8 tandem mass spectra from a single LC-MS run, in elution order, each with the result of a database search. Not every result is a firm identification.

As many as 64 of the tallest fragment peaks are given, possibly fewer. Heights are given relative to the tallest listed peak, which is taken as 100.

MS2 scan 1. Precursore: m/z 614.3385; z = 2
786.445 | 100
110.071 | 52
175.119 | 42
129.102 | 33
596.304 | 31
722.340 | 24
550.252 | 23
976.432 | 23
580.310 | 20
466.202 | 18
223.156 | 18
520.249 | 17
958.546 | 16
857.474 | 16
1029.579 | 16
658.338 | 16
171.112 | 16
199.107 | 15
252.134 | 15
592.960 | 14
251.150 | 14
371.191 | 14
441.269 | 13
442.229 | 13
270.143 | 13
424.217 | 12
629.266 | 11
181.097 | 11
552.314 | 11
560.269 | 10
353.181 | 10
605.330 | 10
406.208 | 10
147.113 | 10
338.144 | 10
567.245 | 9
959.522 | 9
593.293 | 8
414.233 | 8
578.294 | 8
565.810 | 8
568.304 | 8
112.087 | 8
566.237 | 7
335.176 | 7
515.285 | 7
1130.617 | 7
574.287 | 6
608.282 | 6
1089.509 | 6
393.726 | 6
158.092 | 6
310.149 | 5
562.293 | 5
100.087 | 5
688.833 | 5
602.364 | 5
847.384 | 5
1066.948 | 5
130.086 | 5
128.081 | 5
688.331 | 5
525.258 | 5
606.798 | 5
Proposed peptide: PTATAPSPTTKR [0.99]
Marked peaks:
* 175.119 = y1
* 602.364 = y5
* 786.445 = y7
* 393.726 = y7²⁺
* 857.474 = y8
* 1029.579 = y10
* 515.285 = y10²⁺
* 1130.617 = y11
* 565.810 = y11²⁺
* 199.107 = b2
* 270.143 = b3
* 371.191 = b4
* 442.229 = b5
* 158.092 = y1-NH3
* 181.097 = b2-H2O
* 252.134 = b3-H2O
* 353.181 = b4-H2O
* 424.217 = b5-H2O
* 171.112 = a2
* 414.233 = a5
* 605.330 = precursor-H2O²⁺
* 112.087 = imm. R-NH3

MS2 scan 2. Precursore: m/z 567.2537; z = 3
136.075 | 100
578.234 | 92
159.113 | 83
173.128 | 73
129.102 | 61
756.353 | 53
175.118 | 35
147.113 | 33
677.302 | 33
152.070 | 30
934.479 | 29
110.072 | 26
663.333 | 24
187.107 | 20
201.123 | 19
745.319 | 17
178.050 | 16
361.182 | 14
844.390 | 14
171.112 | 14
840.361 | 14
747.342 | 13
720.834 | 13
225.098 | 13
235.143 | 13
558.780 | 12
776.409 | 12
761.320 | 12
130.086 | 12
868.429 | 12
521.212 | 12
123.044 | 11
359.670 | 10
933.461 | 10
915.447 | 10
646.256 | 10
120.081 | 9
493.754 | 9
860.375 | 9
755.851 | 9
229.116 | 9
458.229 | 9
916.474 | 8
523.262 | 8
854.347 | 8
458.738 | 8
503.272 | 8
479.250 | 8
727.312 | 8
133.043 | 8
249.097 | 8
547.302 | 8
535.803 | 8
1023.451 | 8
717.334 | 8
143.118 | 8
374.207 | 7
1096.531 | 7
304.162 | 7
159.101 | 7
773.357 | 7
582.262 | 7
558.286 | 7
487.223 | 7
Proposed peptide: no reliable match

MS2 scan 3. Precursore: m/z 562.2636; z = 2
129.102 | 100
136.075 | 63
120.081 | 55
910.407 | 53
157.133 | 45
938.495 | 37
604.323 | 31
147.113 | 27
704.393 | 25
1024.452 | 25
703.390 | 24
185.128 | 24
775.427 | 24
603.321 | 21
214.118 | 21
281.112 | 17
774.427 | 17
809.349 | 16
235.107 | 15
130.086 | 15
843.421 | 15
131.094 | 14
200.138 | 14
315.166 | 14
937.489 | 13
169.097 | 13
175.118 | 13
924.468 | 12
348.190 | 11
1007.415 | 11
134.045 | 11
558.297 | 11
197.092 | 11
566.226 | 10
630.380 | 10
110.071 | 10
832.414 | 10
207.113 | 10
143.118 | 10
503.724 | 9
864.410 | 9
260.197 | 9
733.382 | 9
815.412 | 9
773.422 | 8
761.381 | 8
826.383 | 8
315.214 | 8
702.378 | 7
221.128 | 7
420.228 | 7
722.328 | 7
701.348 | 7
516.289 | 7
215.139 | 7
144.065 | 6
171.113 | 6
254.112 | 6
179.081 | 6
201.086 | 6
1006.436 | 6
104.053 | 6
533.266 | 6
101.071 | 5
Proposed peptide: VNTSRPGMFD [0.99]
Marked peaks:
* 134.045 = y1
* 281.112 = y2
* 566.226 = y5
* 722.328 = y6
* 910.407 = y8
* 1024.452 = y9
* 214.118 = b2
* 315.166 = b3
* 558.297 = b5
* 1006.436 = y9-H2O
* 1007.415 = y9-NH3
* 503.724 = y9-H2O²⁺
* 197.092 = b2-NH3
* 826.383 = b8-NH3
* 104.053 = imm. M
* 120.081 = imm. F

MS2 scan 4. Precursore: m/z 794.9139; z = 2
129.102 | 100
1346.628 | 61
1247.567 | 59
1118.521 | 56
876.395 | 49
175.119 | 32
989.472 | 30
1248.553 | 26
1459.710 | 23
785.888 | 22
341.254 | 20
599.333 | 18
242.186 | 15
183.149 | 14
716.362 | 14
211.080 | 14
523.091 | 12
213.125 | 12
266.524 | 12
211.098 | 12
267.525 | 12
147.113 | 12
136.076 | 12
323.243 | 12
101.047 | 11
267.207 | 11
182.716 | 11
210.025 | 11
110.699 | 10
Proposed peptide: KLVEELC(+57.02)NAQVER picked at isotope +1 [0.99]
Marked peaks:
* 175.119 = y1
* 716.362 = y6
* 876.395 = y7
* 989.472 = y8
* 1118.521 = y9
* 1247.567 = y10
* 1346.628 = y11
* 1459.710 = y12
* 242.186 = b2
* 341.254 = b3
* 599.333 = b5
* 323.243 = b3-H2O
* 785.888 = precursor-NH3²⁺

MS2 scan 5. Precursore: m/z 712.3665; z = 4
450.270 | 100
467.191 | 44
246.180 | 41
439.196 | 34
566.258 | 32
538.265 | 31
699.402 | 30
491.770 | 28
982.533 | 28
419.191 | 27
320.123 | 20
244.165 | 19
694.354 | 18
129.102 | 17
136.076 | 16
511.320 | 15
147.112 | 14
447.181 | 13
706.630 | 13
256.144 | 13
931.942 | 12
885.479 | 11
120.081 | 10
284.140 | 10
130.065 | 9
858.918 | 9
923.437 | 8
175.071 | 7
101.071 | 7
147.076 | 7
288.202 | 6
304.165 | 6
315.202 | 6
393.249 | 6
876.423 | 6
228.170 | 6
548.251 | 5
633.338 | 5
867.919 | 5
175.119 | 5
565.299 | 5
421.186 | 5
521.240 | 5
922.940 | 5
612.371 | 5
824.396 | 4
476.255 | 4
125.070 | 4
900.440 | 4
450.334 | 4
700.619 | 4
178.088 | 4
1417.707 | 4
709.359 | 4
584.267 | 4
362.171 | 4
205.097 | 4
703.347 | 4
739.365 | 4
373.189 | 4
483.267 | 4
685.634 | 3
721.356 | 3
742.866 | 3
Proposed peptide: SSSNAPLKDQKPSGSYSQPWSTPVAPK picked at isotope +2 [0.90]
Marked peaks:
* 147.112 = y1
* 244.165 = y2
* 315.202 = y3
* 511.320 = y5
* 612.371 = y6
* 699.402 = y7
* 885.479 = y8
* 982.533 = y9
* 491.770 = y9²⁺
* 175.071 = b2
* 447.181 = b5
* 900.440 = b9
* 742.866 = b15²⁺
* 824.396 = b16²⁺
* 867.919 = b17²⁺
* 931.942 = b18²⁺
* 129.102 = y1-H2O
* 858.918 = b17-H2O²⁺
* 922.940 = b18-H2O²⁺
* 923.437 = b18-NH3²⁺
* 147.076 = a2
* 101.071 = imm. Q
* 136.076 = imm. Y

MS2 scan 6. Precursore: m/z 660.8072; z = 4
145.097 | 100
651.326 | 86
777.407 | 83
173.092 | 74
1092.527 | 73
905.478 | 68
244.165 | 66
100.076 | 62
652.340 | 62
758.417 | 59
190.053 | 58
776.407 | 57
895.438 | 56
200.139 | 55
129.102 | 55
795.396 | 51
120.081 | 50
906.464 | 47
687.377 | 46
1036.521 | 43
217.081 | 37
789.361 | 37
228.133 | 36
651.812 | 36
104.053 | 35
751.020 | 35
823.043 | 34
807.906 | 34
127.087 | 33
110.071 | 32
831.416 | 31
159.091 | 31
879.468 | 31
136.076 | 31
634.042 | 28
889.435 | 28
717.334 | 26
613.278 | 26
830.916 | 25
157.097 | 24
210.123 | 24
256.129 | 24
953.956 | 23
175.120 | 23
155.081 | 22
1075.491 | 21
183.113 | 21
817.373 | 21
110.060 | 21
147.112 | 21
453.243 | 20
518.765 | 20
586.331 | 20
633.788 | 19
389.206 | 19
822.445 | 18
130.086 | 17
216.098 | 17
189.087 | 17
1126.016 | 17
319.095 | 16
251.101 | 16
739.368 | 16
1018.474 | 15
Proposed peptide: ATTDTNEEYHVDQVMFATGREPK picked at isotope +1 [0.99]
Marked peaks:
* 147.112 = y1
* 244.165 = y2
* 586.331 = y5
* 687.377 = y6
* 758.417 = y7
* 905.478 = y8
* 453.243 = y8²⁺
* 1036.521 = y9
* 518.765 = y9²⁺
* 739.368 = y13²⁺
* 807.906 = y14²⁺
* 889.435 = y15²⁺
* 953.956 = y16²⁺
* 1018.474 = y17²⁺
* 1075.491 = y18²⁺
* 717.334 = y18³⁺
* 1126.016 = y19²⁺
* 751.020 = y19³⁺
* 789.361 = y20³⁺
* 823.043 = y21³⁺
* 173.092 = b2
* 129.102 = y1-H2O
* 130.086 = y1-NH3
* 155.081 = b2-H2O
* 256.129 = b3-H2O
* 145.097 = a2
* 189.087 = int(TD-CO)
* 200.139 = int(QV-CO)
* 216.098 = int(TN)
* 217.081 = int(TD)
* 228.133 = int(QV)
* 104.053 = imm. M
* 110.071 = imm. H
* 120.081 = imm. F
* 136.076 = imm. Y

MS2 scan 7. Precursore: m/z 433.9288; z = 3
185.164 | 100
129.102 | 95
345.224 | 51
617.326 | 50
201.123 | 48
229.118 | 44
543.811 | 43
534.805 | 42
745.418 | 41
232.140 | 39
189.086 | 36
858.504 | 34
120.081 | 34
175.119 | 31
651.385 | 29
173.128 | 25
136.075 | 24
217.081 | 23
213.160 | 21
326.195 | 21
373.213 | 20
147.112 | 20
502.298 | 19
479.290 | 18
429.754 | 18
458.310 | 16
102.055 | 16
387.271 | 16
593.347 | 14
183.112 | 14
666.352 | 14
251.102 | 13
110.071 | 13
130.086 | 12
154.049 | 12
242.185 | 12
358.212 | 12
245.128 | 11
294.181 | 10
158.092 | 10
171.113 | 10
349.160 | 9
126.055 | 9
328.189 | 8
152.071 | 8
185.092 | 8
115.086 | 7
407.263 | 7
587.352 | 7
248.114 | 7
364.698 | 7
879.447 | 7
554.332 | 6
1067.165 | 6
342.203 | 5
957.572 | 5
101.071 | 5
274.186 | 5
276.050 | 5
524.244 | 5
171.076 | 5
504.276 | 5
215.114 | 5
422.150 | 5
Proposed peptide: LVEVLKDDIVR picked at isotope +1 [0.99]
Marked peaks:
* 175.119 = y1
* 274.186 = y2
* 387.271 = y3
* 502.298 = y4
* 617.326 = y5
* 745.418 = y6
* 373.213 = y6²⁺
* 858.504 = y7
* 429.754 = y7²⁺
* 957.572 = y8
* 479.290 = y8²⁺
* 543.811 = y9²⁺
* 593.347 = y10²⁺
* 213.160 = b2
* 342.203 = b3
* 158.092 = y1-NH3
* 364.698 = y6-NH3²⁺
* 534.805 = y9-H2O²⁺
* 185.164 = a2
* 328.189 = int(VEV)
* 102.055 = imm. E

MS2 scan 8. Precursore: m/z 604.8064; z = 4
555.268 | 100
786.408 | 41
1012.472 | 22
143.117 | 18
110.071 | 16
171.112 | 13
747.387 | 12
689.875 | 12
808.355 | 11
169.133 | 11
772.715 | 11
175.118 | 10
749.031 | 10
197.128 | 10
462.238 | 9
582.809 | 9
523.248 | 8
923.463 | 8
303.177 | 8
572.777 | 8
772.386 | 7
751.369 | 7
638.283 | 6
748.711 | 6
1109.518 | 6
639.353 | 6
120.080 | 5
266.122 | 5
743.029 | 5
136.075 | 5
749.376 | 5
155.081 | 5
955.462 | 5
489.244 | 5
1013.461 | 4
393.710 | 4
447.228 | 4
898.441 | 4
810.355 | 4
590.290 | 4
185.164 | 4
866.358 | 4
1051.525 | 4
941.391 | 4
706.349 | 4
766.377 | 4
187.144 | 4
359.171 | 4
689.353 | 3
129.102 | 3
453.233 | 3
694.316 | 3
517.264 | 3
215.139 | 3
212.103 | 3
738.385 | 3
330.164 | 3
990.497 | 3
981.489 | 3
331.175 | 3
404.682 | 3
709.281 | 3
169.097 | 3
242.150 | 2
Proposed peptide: VAAGHEENLDTLLQHPVTGEQR picked at isotope +2 [0.98]
Marked peaks:
* 175.118 = y1
* 303.177 = y2
* 489.244 = y4
* 590.290 = y5
* 689.353 = y6
* 786.408 = y7
* 393.710 = y7²⁺
* 923.463 = y8
* 462.238 = y8²⁺
* 1051.525 = y9
* 582.809 = y10²⁺
* 639.353 = y11²⁺
* 689.875 = y12²⁺
* 747.387 = y13²⁺
* 748.711 = y20³⁺
* 772.386 = y21³⁺
* 171.112 = b2
* 242.150 = b3
* 694.316 = b7
* 808.355 = b8
* 404.682 = b8²⁺
* 453.233 = y8-H2O²⁺
* 517.264 = y9-H2O²⁺
* 738.385 = y13-H2O²⁺
* 981.489 = y17-NH3²⁺
* 143.117 = a2
* 169.133 = int(PV-CO)
* 187.144 = int(TL-CO)
* 197.128 = int(PV)
* 215.139 = int(TL)
* 266.122 = int(QH)
* 330.164 = int(LDT)
* 110.071 = imm. H
* 772.715 = y21³⁺ 13C

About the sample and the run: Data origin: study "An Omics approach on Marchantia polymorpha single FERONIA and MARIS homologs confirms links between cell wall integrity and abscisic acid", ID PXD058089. This sample is of Marchantia polymorpha origin. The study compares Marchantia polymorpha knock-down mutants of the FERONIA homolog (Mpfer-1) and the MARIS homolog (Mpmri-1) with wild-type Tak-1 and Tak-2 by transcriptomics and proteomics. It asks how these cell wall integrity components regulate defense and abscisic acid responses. Conditions of this sample: run type: fraction series; material: thallus with rhizoids; pooled conditions: Tak-1, Tak-2, Mpfer-1, Mpmri-1; extract: strong cation exchange fractionation; fraction: SCX fraction 8. Peptides were produced with trypsin as the protease. Instrument and fragmentation method: Q Exactive Plus, HCD.